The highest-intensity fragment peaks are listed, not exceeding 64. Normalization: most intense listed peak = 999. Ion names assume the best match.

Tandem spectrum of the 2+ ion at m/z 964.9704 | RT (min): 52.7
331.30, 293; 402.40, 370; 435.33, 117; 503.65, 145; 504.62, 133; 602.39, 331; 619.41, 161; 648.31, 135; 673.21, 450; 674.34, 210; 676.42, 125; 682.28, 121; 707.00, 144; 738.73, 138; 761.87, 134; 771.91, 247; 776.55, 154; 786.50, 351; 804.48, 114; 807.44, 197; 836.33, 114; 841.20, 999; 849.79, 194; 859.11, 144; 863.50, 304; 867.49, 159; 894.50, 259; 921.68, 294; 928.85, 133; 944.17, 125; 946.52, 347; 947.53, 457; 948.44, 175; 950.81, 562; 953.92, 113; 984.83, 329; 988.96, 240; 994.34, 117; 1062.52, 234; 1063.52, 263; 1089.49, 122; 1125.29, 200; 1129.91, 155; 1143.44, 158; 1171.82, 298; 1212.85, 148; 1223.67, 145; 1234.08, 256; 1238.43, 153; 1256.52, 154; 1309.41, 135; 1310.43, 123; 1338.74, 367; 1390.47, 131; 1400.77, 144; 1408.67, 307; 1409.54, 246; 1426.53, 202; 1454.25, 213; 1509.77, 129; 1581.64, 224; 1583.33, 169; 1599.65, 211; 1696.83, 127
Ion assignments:
331.30 y3
402.40 y4
602.39 y6
673.21 y7
786.50 y8
1062.52 y10
1581.64 y14
841.20 y15++
867.49 b7
1143.44 b9
1256.52 b10
1426.53 b12
1238.43 b10-H2O
1408.67 b12-H2O
1509.77 b13-H2O
435.33 a4
674.34 y7 isotope
1409.54 b12-H2O isotope
Top candidate: FTVDEDC[+57.0215]LYLAVTAPSK - high
Modifications: carbamidomethylation on C7; Error: +1.3 ppm; Matched intensity: 36%; Bonds covered: 9 of 16; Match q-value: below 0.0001; From protein: Carboxylic ester hydrolase (BN1708_010255, A0A0G4KPQ8); Position in protein: 102-118; Precursor neutral mass: 1927.926 Da; Stretches of unproven order: F1-T2, D4-C7, L8-Y9, P15-K17

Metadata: The sample under study is from Verticillium longisporum. Sample details: strain: Vl43; material: culture supernatant (exoproteome); medium: simulated xylem medium; time: 4 days in test medium after 4 days pre-culture. The digestion used trypsin. The instrument was LTQ Orbitrap Velos, and the fragmentation method was CID. Low-resolution MS/MS; allow 0.5 m/z on fragment masses.